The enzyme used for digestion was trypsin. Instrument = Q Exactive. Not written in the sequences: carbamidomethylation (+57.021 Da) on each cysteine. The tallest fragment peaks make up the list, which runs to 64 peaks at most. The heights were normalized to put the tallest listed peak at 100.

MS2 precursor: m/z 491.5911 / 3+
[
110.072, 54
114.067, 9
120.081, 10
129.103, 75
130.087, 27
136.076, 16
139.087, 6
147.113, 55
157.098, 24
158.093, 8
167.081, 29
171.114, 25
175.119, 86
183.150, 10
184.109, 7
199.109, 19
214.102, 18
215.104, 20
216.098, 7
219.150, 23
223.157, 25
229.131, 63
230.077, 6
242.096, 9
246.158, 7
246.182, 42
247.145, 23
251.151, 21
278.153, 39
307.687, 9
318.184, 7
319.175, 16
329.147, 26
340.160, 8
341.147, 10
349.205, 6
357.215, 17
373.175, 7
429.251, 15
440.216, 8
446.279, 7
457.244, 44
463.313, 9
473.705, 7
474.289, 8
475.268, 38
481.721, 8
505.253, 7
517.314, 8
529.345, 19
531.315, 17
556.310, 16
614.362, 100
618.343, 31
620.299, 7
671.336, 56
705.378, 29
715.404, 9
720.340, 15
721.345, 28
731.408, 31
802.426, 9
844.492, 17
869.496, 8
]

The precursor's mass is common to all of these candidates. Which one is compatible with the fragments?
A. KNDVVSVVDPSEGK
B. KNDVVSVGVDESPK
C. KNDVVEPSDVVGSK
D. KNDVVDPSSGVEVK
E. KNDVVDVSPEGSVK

Answer: D

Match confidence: secure, 99%
Peak annotations:
* 147.113 = y1
* 246.182 = y2
* 474.289 = y4
* 531.315 = y5
* 618.343 = y6
* 705.378 = y7
* 802.426 = y8
* 457.244 = b4
* 556.310 = b5
* 671.336 = b6
* 129.103 = y1-H2O
* 130.087 = y1-NH3
* 357.215 = y3-H2O
* 340.160 = b3-H2O
* 341.147 = b3-NH3
* 440.216 = b4-NH3
* 329.147 = internal NDV
* 373.175 = internal SGVE